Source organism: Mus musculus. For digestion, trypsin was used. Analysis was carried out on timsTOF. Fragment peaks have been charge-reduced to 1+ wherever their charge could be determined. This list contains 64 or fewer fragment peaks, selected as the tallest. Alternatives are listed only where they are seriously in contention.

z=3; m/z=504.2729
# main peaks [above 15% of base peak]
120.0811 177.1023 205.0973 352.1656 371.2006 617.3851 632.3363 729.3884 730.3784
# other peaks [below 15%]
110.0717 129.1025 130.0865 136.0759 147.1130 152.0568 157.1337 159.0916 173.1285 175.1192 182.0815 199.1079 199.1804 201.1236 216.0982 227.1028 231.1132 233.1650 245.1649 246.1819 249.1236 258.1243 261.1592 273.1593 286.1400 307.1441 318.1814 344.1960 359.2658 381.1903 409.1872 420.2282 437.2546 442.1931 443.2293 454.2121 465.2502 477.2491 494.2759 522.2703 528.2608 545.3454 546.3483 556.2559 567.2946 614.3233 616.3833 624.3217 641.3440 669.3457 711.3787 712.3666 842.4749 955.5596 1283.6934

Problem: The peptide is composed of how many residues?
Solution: A total of 13 residues.

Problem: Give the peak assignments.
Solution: 175.1192 y1 +R, 632.3363 y5, 729.3884 y6 +P, 842.4749 y7 +L, 955.5596 y8 +L, 205.0973 b2 +GF, 352.1656 b3 +F, 409.1872 b4 +G, 556.2559 b5 +F, 669.3457 b6 +L, 614.3233 y5-H2O, 711.3787 y6-H2O, 712.3666 y6-NH3, 177.1023 a2, 381.1903 a4, 528.2608 a5, 641.3440 a6, 199.1079 internal PE-CO, 216.0982 internal SQ, 227.1028 internal PE, 233.1650 internal FL-CO, 261.1592 internal FL, 318.1814 internal GFL, 442.1931 internal PESQ, 465.2502 internal FGFL, 120.0811 imm(F)

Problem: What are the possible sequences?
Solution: GFFGFLLPESQIR
Confidence: firm, 99%